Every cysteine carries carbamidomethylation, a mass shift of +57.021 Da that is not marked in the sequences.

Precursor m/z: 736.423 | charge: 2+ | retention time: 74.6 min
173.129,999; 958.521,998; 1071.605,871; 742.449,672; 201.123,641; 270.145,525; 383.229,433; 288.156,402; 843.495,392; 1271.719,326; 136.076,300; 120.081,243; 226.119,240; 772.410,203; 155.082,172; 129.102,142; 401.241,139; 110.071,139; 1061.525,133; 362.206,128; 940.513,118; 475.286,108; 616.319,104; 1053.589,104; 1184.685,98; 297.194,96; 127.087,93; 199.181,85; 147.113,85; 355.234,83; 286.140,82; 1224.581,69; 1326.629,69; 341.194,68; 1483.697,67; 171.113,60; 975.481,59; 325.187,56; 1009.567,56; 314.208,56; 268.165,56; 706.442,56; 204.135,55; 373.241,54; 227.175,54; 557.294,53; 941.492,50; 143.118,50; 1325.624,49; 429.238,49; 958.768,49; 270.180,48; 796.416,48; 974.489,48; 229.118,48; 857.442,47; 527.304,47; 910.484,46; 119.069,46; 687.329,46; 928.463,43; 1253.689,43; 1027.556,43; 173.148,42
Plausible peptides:
  SISIIDTPGILSGAK, almost certain, 99%
Modifications: none
Monoisotopic mass: 1470.8294 Da
Explained intensity: 74%
From protein: EH domain-containing protein 2 (Ehd2, Q8BH64)
Organism: Mus musculus
Specificity: one end was not made by the enzyme
What each peak is:
173.129,999 = a2; 958.521,998 = y10; 1071.605,871 = y11; 742.449,672 = y8; 201.123,641 = b2; 270.145,525 = b3-H2O; 383.229,433 = b4-H2O; 288.156,402 = b3; 843.495,392 = y9; 1271.719,326 = y13; 136.076,300 = n/a; 120.081,243 = n/a; 226.119,240 = n/a; 772.410,203 = n/a; 155.082,172 = internal-PG; 129.102,142 = y1-H2O; 401.241,139 = b4; 110.071,139 = n/a; 1061.525,133 = n/a; 362.206,128 = y4; 940.513,118 = y10-H2O; 475.286,108 = y5; 616.319,104 = n/a; 1053.589,104 = y11-H2O; 1184.685,98 = y12; 297.194,96 = n/a; 127.087,93 = internal-PG-CO; 199.181,85 = internal-II-CO; 147.113,85 = y1; 355.234,83 = n/a; 286.140,82 = n/a; 1224.581,69 = n/a; 1326.629,69 = n/a; 341.194,68 = n/a; 1483.697,67 = n/a; 171.113,60 = internal-GI; 975.481,59 = n/a; 325.187,56 = n/a; 1009.567,56 = n/a; 314.208,56 = internal-ISI; 268.165,56 = internal-PGI; 706.442,56 = n/a; 204.135,55 = n/a; 373.241,54 = n/a; 227.175,54 = internal-II; 557.294,53 = n/a; 941.492,50 = y10-NH3; 143.118,50 = internal-GI-CO; 1325.624,49 = n/a; 429.238,49 = internal-SIID; 958.768,49 = n/a; 270.180,48 = n/a; 796.416,48 = n/a; 974.489,48 = n/a; 229.118,48 = internal-ID; 857.442,47 = n/a; 527.304,47 = y11-H2O(2+); 910.484,46 = n/a; 119.069,46 = n/a; 687.329,46 = n/a; 928.463,43 = n/a; 1253.689,43 = n/a; 1027.556,43 = n/a; 173.148,42 = n/a

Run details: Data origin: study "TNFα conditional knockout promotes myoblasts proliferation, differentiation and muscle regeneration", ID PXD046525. organism=Mus musculus. The sample: material: primary myoblasts; genotype: floxed control (Tnf flox); time: 2 days differentiation; extract: nuclear protein fraction. The protein sample was treated with trypsin for digestion. Instrument: Orbitrap Exploris 480 (fragmentation by HCD).